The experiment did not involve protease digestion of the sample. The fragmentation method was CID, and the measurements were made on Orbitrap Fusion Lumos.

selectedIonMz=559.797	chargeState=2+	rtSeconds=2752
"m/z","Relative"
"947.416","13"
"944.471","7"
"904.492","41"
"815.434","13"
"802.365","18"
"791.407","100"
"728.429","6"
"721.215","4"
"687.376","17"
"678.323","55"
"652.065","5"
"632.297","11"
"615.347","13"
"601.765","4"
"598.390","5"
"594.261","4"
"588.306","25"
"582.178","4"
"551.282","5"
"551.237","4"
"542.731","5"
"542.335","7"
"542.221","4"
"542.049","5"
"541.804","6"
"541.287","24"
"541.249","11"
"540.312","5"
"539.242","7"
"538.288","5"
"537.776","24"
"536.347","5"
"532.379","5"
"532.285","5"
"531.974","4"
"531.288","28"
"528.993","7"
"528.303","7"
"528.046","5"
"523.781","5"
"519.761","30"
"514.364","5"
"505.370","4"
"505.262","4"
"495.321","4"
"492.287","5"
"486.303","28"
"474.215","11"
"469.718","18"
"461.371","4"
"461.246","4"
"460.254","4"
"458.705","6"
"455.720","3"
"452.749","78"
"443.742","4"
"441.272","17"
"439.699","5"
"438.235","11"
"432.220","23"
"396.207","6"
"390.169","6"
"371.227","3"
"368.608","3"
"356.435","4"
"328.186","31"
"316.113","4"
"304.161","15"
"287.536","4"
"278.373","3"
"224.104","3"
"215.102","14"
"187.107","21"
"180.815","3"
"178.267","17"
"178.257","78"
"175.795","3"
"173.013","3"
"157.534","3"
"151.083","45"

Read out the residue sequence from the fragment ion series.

The precursor is at m/z 559.797, its charge is 2+, and its neutral mass is 1117.579 Da.

Reading from the C-terminal end, the y series starts at water plus a proton (19.018):
y2 304.161: +285.143 = maybe E + R, or V + W; order not shown
y3 432.220: +128.059 = Q
y4 531.288: +99.068 = V
y5 678.323: +147.035 = M(+15.99)
y6 791.407: +113.084 = L/I
y7 904.492: +113.085 = L/I
Beyond the last y ion, up to the whole peptide (MH+): 214.09 = maybe D + V; order not shown

b series, read from the N-terminus, beginning at a proton (1.007):
b2 215.102: +214.095 = maybe D + V; order not shown
b3 328.186: +113.084 = L/I
b4 441.272: +113.086 = L/I
b5 588.306: +147.034 = M(+15.99)
b6 687.376: +99.070 = V
b7 815.434: +128.058 = Q
b8 944.471: +129.037 = E
From the last b ion to the whole peptide (MH+ - H2O): 156.11 = R

Putting the steps together: <214.095>LLM[Oxidation]VQER. This is not a full sequence. L stands for leucine or isoleucine, which have the same mass.

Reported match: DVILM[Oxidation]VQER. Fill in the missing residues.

- DV: calculated 214.095, observed 214.095
The peptide's calculated mass is 1117.580 Da.

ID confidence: 99%
Fragment annotation:
| m/z | ion |
|---|---|
| 791.407 | y6 |
| 452.749 | y7^2 |
| 678.323 | y5 |
| 904.492 | y7 |
| 328.186 | b3 |
| 531.288 | y4 |
| 588.306 | b5 |
| 432.220 | y3 |
| 187.107 | a2 |
| 687.376 | b6 |
| 441.272 | b4 |
| 304.161 | y2 |
| 215.102 | b2 |
| 815.434 | b7 |
| 944.471 | b8 |
| 396.207 | y6^2 |
| 551.282 | precursor-17^2 |
| 443.742 | y7-18^2 |